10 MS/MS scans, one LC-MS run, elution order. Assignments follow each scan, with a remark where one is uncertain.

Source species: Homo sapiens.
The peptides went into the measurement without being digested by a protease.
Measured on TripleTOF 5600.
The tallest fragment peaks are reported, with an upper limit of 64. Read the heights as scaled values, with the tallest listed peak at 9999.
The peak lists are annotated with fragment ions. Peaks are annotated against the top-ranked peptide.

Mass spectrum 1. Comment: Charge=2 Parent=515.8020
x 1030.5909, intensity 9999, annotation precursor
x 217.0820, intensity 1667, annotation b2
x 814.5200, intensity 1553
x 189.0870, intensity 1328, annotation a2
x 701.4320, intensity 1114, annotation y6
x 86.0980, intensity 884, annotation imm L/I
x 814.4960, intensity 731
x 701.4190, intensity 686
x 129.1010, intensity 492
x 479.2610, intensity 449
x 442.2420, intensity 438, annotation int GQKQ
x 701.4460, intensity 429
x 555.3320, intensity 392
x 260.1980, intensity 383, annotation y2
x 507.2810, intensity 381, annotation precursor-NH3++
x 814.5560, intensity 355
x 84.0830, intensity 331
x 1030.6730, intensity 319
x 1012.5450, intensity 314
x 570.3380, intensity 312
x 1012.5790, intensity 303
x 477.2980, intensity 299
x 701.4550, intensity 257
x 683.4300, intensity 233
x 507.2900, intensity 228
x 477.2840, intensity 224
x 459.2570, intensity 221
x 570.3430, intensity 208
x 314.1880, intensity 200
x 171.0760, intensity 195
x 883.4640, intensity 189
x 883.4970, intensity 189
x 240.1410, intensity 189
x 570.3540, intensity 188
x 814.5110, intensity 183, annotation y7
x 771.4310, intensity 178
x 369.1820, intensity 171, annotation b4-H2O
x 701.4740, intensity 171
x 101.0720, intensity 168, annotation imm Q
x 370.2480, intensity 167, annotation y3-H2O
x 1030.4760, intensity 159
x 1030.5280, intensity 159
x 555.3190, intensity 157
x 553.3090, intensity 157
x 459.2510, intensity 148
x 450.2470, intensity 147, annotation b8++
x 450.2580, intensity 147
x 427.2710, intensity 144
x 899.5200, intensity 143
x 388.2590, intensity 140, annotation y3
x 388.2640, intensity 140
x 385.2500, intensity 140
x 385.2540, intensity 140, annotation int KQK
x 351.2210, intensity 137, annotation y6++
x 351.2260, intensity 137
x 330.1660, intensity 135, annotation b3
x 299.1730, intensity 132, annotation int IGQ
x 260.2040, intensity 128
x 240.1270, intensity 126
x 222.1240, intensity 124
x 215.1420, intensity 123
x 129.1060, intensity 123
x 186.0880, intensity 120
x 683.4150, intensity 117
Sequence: SEIGQKQKL (0.80)

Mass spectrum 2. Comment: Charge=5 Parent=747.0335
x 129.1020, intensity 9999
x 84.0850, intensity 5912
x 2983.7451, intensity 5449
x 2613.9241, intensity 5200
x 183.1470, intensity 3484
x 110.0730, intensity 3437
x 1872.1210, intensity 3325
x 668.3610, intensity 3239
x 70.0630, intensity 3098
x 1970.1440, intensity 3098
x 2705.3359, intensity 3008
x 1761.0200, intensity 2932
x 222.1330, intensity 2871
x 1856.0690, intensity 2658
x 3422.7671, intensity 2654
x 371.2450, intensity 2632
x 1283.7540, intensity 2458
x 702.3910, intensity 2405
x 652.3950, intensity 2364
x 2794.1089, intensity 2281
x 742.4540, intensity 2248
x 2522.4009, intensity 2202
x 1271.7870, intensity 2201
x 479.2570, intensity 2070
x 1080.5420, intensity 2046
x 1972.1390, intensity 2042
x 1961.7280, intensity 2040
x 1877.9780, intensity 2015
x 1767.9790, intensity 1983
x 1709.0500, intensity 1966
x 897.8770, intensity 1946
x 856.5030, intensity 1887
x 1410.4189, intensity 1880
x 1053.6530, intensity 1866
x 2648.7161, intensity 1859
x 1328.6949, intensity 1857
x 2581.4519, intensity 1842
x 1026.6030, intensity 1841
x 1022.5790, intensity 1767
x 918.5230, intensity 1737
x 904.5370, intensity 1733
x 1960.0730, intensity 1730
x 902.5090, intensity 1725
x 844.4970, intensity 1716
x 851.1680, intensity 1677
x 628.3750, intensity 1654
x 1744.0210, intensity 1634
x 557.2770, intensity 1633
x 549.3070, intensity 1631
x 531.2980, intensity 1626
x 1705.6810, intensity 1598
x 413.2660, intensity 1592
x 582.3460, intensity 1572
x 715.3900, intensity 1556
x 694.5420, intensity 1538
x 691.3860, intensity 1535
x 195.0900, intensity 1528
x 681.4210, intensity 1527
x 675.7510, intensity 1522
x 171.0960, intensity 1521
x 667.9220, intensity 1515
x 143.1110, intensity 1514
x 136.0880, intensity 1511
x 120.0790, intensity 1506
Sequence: none found

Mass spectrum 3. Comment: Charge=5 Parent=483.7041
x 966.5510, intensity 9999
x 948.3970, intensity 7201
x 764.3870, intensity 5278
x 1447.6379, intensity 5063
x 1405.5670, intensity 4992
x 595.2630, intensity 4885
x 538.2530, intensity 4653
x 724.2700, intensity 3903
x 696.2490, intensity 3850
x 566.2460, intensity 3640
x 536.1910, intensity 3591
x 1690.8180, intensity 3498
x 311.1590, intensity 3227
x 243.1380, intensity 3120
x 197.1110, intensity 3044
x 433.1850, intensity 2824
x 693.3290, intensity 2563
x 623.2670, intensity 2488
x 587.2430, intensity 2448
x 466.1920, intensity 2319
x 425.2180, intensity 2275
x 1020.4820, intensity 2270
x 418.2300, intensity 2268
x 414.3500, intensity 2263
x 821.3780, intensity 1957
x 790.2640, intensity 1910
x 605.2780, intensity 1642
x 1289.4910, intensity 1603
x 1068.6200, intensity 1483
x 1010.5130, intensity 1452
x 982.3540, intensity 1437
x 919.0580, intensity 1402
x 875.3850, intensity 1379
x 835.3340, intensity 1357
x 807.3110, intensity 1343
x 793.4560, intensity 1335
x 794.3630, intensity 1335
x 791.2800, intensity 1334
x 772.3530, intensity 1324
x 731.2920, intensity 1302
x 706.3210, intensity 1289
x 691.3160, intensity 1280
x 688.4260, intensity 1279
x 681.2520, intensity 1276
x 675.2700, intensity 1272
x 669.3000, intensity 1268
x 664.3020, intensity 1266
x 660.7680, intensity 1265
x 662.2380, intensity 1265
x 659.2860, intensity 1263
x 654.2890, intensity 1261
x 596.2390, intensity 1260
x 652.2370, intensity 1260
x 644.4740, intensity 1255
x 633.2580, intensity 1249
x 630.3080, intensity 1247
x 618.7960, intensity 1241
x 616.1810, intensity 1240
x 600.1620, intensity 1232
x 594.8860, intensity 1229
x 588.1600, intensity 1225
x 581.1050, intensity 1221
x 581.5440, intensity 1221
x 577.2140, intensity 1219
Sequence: unidentified

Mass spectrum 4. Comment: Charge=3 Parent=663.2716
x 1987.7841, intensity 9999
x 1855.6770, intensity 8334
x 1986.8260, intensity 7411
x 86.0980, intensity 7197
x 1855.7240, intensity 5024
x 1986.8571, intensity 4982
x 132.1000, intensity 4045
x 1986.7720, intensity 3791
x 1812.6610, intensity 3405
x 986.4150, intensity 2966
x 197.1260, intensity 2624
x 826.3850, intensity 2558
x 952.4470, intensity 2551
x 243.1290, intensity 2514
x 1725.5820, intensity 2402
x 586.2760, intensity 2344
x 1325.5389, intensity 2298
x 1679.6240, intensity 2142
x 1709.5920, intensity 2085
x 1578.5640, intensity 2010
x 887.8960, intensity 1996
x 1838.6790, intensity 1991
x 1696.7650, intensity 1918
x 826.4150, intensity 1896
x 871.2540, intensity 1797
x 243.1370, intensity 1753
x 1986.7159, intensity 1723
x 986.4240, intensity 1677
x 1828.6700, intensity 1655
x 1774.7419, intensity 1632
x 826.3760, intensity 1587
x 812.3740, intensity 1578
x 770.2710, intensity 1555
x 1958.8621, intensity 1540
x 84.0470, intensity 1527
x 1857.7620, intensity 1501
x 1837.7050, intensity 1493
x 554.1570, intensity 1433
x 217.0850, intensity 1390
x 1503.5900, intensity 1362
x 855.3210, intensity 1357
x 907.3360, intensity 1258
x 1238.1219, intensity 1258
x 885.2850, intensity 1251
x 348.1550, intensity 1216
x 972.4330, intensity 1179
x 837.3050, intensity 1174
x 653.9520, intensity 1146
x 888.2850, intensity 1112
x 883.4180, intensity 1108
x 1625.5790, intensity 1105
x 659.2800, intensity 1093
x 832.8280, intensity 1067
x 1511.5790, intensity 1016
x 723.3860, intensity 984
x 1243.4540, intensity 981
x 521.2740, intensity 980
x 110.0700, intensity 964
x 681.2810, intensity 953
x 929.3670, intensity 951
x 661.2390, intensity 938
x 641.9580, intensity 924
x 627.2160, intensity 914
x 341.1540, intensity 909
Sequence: unknown

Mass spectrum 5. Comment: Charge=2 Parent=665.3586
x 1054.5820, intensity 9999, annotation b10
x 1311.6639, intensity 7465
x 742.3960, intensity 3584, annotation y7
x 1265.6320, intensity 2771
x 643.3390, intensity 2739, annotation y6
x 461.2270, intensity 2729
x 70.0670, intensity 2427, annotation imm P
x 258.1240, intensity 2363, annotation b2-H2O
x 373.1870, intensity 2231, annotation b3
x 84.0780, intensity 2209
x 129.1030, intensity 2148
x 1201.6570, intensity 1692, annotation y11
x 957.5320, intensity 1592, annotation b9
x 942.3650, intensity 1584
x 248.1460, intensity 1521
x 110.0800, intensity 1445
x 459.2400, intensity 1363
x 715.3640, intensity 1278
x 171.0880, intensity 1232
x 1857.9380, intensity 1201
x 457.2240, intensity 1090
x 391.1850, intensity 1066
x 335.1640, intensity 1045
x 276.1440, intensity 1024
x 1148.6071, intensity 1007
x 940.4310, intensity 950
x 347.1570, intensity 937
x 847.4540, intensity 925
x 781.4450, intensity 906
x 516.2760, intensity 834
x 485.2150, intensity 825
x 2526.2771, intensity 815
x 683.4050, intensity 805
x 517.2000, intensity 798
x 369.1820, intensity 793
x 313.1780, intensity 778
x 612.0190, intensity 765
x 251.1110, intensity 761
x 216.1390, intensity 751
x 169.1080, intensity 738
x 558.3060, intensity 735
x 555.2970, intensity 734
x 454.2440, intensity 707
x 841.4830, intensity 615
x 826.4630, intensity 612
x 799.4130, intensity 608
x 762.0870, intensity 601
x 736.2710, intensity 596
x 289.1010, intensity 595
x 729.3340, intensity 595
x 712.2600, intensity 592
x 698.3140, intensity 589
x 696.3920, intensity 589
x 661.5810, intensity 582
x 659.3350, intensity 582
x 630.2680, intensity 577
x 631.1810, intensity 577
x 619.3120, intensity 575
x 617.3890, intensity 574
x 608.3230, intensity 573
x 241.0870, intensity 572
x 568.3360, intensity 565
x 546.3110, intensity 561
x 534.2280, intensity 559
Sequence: QFPSKVGGRPAW (0.95)
Calculated monoisotopic mass: 1328.6990 Da; Bonds covered: 6 of 11; From protein: Programmed cell death protein 2 (PDCD2, Q16342); Location: 26-37

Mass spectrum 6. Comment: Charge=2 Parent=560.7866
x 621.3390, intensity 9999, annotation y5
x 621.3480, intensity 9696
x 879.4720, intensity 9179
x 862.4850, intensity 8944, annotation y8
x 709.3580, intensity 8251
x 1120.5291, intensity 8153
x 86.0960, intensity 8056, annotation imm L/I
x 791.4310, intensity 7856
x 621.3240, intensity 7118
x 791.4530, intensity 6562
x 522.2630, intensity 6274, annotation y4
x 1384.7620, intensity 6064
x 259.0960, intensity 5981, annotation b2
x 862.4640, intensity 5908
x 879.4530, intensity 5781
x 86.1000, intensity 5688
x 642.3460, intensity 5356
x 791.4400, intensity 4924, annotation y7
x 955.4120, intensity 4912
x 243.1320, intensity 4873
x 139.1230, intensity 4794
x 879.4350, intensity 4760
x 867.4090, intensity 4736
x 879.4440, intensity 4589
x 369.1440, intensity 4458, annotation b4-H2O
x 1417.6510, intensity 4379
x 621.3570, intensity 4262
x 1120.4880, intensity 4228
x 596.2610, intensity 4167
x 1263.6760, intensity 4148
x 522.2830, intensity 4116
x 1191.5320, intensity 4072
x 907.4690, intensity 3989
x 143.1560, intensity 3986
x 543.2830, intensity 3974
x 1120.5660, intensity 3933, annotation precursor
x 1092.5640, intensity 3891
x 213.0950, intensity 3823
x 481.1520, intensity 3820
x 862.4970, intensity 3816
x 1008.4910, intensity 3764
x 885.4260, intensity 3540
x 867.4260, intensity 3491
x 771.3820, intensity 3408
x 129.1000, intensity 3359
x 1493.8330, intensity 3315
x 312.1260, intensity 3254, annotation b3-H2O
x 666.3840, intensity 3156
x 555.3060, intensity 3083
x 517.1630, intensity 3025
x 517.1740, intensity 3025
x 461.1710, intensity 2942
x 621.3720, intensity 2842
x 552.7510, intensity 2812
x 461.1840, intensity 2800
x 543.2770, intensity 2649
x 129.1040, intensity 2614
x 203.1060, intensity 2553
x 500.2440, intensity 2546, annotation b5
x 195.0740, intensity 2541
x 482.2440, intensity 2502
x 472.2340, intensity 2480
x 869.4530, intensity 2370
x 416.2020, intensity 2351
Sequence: EEAGIVAREF (0.80)

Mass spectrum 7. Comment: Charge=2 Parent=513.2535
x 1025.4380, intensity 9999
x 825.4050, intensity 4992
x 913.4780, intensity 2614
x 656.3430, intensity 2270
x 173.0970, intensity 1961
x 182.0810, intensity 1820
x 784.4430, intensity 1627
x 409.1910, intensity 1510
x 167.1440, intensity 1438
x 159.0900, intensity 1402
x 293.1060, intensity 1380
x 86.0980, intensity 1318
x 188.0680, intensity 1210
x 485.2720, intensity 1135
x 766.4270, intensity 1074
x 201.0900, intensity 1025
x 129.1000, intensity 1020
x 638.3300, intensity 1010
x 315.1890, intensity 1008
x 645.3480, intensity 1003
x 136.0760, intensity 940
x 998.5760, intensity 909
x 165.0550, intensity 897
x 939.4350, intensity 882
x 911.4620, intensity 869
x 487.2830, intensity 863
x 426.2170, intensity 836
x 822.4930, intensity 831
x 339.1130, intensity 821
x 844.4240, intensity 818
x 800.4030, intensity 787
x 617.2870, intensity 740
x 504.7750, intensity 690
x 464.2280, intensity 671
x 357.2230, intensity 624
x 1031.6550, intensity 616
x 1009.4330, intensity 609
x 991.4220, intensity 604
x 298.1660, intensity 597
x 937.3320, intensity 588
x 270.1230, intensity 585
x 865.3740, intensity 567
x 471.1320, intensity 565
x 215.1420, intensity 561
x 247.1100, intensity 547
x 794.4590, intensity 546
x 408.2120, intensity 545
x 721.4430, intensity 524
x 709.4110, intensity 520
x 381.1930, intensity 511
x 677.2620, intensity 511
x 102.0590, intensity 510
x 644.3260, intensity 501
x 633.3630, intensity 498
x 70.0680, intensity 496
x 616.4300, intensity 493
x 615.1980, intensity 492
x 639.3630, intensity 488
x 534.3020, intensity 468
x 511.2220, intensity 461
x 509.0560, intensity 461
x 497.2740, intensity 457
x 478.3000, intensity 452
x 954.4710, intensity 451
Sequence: none found

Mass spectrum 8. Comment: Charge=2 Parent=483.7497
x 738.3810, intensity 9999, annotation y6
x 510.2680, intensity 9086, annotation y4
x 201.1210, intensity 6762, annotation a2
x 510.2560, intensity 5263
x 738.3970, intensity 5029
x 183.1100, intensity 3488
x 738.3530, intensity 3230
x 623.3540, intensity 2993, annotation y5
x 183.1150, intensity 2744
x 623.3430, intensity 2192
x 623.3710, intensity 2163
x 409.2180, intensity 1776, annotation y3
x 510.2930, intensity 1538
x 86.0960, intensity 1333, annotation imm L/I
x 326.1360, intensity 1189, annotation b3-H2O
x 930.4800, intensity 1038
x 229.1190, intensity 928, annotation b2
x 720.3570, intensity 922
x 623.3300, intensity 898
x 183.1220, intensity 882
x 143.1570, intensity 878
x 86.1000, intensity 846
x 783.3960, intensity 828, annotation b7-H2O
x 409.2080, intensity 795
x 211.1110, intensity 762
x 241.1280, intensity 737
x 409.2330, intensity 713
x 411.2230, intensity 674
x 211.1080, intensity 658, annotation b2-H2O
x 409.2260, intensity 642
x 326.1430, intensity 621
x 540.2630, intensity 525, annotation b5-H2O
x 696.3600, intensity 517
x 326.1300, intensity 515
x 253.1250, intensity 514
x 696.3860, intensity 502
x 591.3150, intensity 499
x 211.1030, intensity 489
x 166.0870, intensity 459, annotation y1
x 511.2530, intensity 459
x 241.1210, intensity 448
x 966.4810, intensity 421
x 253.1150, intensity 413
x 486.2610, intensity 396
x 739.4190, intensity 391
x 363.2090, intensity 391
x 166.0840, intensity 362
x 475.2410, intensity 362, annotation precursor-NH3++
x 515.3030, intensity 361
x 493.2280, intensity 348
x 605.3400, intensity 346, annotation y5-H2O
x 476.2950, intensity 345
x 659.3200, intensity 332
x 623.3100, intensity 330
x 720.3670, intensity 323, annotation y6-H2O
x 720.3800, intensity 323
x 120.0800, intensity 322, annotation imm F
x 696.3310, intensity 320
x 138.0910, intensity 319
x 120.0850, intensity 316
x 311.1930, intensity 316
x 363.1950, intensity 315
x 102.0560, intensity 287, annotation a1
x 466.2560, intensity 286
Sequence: EVDLTRSF (0.99)
Calculated monoisotopic mass: 965.4818 Da; Bonds covered: 5 of 7; From protein: GMP reductase 2 (GMPR2, Q9P2T1); Location: 29-36

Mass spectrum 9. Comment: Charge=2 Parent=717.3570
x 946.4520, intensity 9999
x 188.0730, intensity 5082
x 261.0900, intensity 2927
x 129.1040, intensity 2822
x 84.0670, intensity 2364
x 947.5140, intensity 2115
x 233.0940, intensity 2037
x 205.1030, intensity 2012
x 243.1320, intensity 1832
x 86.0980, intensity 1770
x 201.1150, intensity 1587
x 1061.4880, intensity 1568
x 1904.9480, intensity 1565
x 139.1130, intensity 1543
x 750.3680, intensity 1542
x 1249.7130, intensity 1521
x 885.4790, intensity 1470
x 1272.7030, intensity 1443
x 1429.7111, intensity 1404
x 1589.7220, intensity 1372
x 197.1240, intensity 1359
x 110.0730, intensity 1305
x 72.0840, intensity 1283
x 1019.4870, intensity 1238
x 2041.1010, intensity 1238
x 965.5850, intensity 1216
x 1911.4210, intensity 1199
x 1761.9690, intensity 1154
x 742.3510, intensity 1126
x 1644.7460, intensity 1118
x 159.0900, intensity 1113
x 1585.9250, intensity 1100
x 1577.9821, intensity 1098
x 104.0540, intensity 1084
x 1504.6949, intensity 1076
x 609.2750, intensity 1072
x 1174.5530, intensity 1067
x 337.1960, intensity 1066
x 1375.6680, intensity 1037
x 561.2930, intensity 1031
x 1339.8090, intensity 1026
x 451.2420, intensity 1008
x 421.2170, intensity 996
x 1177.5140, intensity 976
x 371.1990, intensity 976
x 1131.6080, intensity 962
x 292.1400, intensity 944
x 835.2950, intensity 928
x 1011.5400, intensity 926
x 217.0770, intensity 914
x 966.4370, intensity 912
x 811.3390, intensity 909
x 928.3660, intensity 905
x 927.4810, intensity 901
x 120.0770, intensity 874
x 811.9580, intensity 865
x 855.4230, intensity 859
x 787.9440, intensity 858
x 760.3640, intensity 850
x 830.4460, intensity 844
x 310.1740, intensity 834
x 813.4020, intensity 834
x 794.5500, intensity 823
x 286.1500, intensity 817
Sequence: no confident match

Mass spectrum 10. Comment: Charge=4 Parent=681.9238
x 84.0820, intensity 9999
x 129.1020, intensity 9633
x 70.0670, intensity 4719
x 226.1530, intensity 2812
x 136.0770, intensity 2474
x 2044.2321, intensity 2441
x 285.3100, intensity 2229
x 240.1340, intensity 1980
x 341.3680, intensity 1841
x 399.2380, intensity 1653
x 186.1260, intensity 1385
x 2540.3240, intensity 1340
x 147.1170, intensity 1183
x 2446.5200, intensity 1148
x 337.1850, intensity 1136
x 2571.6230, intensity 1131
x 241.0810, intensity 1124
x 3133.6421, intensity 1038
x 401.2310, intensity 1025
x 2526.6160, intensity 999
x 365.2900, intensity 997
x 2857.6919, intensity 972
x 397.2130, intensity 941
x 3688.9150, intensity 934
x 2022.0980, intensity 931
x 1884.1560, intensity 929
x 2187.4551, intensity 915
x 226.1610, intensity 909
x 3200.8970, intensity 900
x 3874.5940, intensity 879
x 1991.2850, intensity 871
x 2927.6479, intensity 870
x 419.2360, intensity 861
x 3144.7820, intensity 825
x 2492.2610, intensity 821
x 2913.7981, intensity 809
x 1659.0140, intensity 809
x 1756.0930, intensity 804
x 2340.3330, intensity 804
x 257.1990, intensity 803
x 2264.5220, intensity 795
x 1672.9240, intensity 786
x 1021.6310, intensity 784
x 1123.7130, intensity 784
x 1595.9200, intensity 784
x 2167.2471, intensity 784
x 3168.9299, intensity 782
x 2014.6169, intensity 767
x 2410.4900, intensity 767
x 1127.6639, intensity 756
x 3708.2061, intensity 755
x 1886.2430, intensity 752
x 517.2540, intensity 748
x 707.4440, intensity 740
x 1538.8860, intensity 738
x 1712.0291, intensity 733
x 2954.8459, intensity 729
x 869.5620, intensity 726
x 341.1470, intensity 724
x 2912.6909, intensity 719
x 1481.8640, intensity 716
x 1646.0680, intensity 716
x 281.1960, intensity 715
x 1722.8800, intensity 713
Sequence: not identified